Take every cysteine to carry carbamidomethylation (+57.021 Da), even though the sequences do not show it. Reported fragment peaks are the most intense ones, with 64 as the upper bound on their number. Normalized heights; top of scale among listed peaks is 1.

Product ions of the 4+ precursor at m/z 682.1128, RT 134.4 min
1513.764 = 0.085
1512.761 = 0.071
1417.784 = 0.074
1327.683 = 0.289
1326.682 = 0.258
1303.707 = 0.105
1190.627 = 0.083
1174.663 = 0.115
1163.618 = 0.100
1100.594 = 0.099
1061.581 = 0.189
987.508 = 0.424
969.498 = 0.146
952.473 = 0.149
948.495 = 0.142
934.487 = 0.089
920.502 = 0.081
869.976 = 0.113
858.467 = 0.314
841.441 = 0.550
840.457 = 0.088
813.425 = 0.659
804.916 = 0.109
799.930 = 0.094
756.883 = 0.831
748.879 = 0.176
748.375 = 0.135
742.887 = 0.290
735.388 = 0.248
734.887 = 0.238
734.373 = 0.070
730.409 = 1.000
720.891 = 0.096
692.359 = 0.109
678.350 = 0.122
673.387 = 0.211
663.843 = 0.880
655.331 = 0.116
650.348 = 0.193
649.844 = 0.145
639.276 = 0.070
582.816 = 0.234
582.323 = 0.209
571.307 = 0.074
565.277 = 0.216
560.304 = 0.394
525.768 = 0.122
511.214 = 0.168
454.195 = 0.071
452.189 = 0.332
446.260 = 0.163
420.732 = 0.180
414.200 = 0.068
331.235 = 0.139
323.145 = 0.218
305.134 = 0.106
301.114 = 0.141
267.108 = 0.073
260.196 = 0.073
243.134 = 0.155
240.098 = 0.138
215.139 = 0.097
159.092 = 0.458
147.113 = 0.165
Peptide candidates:
* ANHEILTDRLYWLLEQGLNDAIK | 0.99
Precursor mass error: -0.5 ppm
Intensity explained: 75%
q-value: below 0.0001
Protein match: Restriction endonuclease type I HsdR N-terminal domain-containing protein (Bd2673, Q6MJU5)
Protein positions: 221-243
Stretches of unproven order: A1-H3, T7-R9
Peak assignments:
y1 147.11
Imm-W 159.09
internal-LT 215.14
internal-EI 243.13
y2 260.20
internal-HE 267.11
internal-NDA 301.11
b3-H2O 305.13
b3 323.15
y3 331.24
internal-LNDA 414.20
y8-H2O(2+) 420.73
y4 446.26
b4 452.19
b9(2+) 525.77
y5 560.30
b5 565.28
b11-NH3(2+) 655.33
b11(2+) 663.84
y6 673.39
b6 678.35
y7 730.41
b12-NH3(2+) 748.38
b12-NH3(2+) 13C 748.88
b12(2+) 756.88
b13-NH3(2+) 804.92
b13(2+) 813.43
y8-H2O 840.46
y8-NH3 841.44
y8 858.47
b14(2+) 869.98
b15(2+) 934.49
y9-H2O 969.50
y9 987.51
y10 1100.59
b10 1163.62
b11 1326.68
b11 13C 1327.68
b12 1512.76
b12 13C 1513.76

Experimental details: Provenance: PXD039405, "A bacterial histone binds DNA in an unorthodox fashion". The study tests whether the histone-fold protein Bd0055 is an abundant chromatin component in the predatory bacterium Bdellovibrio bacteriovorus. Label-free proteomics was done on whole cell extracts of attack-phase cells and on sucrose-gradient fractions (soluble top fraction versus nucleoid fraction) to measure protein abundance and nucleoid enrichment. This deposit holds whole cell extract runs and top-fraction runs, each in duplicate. Recorded for this sample: organism: Bdellovibrio bacteriovorus; material: cells; extract: whole cell extract; method: Q Exactive, HCD, 120 min gradient. Protease used: trypsin. Fragmentation was carried out by HCD.